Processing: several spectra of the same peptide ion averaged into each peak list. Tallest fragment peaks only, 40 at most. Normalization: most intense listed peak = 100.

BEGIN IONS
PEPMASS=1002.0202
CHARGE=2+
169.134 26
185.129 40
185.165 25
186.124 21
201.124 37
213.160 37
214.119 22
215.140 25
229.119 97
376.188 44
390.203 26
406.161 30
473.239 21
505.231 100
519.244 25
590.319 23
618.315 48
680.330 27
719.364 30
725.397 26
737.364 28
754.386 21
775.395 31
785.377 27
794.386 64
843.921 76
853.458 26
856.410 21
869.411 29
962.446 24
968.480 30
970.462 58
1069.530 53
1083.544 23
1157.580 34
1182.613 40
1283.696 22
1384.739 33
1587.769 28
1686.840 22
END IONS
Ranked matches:
- VEFEITN[Deamidated]GAKGPSAAN[Deamidated]VIAL [fairly high]
Formula: C89H143N21O31
Bonds covered: 7 of 19
Organism: Escherichia coli
Order not fixed by the main ion series: V1-E2, N7-A9, K10-A15, N16-L20
Labelled peaks: {"185.129": "y2-H2O", "201.124": "a2", "229.119": "b2", "376.188": "b3", "390.203": "int FEI", "406.161": "int EFE", "505.231": "b4", "519.244": "int EFEI", "590.319": "a5", "618.315": "b5", "719.364": "b6", "737.364": "b15++", "962.446": "b9"}

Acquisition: Sample organism: Escherichia coli. The peptide ions were fragmented by HCD.